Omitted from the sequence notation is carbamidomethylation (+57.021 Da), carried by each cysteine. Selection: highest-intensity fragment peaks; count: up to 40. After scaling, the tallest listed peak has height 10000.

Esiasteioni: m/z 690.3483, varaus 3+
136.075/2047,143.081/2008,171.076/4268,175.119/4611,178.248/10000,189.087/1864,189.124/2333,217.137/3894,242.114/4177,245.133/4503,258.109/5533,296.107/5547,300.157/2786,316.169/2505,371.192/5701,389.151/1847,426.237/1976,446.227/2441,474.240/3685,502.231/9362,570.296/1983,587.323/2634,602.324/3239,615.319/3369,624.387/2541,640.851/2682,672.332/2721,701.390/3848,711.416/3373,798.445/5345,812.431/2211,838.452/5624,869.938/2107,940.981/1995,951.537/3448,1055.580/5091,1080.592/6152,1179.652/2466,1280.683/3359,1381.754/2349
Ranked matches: {"STAADNQTTVEIHVLQGER": "99%"}
Order taken from the database: S1-T2, N6-Q7, L15-E18
Peak identities:
171.076	b2-H2O+
175.119	y1+
189.087	b2+
242.114	b3-H2O+
258.109	int(AAD)
602.324	y5+
640.851	y11++
701.390	y6+
812.431	y14++
838.452	y7+
869.938	y15++
940.981	y17++
951.537	y8+
1080.592	y9+
1179.652	y10+
1280.683	y11+
1381.754	y12+

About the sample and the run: Species sampled: Moorella thermoacetica ATCC 39073. Experimental condition: strain: ATCC 39073. Peptides were generated by digestion with trypsin. The measurements used Orbitrap Fusion Lumos as the mass spectrometer and HCD for fragmentation.